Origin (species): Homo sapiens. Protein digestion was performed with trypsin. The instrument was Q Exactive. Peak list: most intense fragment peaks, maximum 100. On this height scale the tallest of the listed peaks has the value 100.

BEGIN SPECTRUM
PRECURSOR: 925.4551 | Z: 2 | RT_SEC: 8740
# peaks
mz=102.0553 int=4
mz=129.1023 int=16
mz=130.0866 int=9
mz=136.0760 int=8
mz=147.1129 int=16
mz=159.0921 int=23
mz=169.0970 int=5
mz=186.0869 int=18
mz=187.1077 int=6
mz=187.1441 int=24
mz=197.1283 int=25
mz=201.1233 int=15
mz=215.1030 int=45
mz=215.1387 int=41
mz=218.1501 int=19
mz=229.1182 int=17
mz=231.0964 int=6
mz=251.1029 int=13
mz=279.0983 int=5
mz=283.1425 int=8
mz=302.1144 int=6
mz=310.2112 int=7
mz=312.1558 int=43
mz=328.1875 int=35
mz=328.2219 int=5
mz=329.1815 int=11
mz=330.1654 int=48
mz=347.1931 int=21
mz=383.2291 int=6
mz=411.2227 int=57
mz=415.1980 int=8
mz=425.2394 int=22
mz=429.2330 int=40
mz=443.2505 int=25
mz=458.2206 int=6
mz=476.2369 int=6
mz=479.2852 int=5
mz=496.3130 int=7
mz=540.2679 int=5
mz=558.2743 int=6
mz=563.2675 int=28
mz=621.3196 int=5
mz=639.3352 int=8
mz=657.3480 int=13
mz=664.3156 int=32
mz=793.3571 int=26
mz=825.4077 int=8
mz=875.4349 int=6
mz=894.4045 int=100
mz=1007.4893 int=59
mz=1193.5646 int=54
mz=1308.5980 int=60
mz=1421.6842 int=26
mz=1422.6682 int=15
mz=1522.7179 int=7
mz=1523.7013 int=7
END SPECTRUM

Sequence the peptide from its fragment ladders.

Taking the precursor at m/z 925.4551 with its charge of 2+, we get a neutral mass of 1848.896 Da.

y ladder, starting at 19.018 for water plus a proton, read from the C-terminus:
y1 147.1129: +128.0951 = K
y2 218.1501: +71.0372 = A
y3 347.1931: +129.0430 = E
y4 476.2369: +129.0438 = E
y5 563.2675: +87.0306 = S
y6 664.3156: +101.0481 = T
y7 793.3571: +129.0415 = E
y8 894.4045: +101.0474 = T
y9 1007.4893: +113.0848 = L/I
y10 1193.5646: +186.0753 = W
y11 1308.5980: +115.0334 = D
y12 1421.6842: +113.0862 = L/I
y13 1522.7179: +101.0337 = T
Last y -> MH+ (whole peptide): 327.19 = a gap (residues unknown)

b ladder as read from the N-terminus, with a proton (1.007) as the base:
b2 215.1030: +214.0957 = possibly D + V (order not shown)
b3 328.1875: +113.0845 = L/I
b4 429.2330: +101.0455 = T
b6 657.3480: +228.1150 = possibly D + L/I, or E + V (order not shown)

What the steps support is [214.0957 Da]LTLDWLTETSEEAK; they leave the rest open. Mass does not tell L from I, so L stands for either.

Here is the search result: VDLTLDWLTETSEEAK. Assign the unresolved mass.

- VD: calculated 214.095, observed 214.0957
The whole peptide comes to 1848.899 Da, against 1848.896 measured.

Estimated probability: 0.99
Assignments: 894.40 is y8+; 1308.60 is y11+; 1007.49 is y9+; 411.22 is b4-H2O+; 1193.56 is y10+; 330.17 is y3-NH3+; 215.10 is b2+; 215.14 is LT internal; 429.23 is b4+; 328.19 is b3+; 664.32 is y6+; 563.27 is y5+; 793.36 is y7+; 1421.68 is y12+; 197.13 is LT-H2O internal; 443.25 is DLTL internal; 187.14 is LT-CO internal; 159.09 is imm(W); 347.19 is y3+; 218.15 is y2+; 229.12 is DL internal; 147.11 is y1+; 129.10 is y1-H2O+; 201.12 is y2-NH3+; 657.35 is b6+; 329.18 is y3-H2O+; 130.09 is y1-NH3+; 639.34 is b6-H2O+; 415.20 is LDW internal; 825.41 is b7-H2O+; 1522.72 is y13+; 310.21 is LTL-H2O internal; 476.24 is y4+; 302.11 is DW internal; 187.11 is a2+; 458.22 is y4-H2O+; 231.10 is TE internal; 328.22 is LTL internal; 102.06 is imm(E)